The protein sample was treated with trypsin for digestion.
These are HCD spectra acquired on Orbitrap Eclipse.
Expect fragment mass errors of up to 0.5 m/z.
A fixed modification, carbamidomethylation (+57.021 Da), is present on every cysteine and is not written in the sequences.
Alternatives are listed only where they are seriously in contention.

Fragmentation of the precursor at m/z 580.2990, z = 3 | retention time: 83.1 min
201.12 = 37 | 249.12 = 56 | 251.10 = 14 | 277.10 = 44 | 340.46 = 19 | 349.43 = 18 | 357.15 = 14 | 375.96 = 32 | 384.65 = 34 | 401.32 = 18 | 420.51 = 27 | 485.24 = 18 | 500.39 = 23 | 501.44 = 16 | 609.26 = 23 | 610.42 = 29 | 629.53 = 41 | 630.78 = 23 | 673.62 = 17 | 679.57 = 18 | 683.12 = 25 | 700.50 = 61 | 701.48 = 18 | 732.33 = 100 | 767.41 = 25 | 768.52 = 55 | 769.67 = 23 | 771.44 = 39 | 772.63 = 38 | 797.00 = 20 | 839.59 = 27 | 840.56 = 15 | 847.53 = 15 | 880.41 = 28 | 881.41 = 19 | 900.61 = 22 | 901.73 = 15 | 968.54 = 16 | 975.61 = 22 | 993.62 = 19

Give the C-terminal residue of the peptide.
Arginine (R)

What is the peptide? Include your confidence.
FEVEQLILHEYYR (99%)

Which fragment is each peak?
* 249.12 = a2
* 251.10 = y3^2+
* 277.10 = b2
* 375.96 = b3
* 732.33 = y11^2+
* 767.41 = y5
* 880.41 = y6
* 881.41 = y6 13C
* 993.62 = y7

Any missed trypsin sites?
It has none.

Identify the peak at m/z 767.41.
m/z 767.41 is identified as y5, representing the last 5 residues (HEYYR), charge 1+.